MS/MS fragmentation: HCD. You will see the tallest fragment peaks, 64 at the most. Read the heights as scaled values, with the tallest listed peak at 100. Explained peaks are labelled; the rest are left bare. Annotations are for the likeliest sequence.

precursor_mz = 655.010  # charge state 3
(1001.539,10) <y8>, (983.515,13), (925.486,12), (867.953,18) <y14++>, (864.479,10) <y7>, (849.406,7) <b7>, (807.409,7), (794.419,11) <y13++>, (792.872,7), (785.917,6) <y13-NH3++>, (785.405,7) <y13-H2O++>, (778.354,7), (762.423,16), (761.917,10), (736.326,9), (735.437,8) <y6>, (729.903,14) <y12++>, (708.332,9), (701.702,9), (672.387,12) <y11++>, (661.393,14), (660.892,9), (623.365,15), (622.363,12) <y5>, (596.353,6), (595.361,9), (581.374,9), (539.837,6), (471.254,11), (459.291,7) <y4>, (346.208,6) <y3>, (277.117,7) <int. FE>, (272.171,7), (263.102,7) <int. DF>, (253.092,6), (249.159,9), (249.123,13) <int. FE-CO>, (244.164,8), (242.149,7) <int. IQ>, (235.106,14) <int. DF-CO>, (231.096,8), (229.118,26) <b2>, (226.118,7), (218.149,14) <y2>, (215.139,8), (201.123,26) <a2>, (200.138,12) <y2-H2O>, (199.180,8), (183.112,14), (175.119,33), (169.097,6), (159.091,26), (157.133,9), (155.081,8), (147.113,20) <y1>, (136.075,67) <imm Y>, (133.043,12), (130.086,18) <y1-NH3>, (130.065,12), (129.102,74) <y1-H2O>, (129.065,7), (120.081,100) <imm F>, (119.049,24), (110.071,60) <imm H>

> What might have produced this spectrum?
LDFEDTKLHEIYIQAK
Posterior probability: 99%

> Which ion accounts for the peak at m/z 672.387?
m/z 672.387 represents y11++, namely the last 11 residues (TKLHEIYIQAK), charge 2+.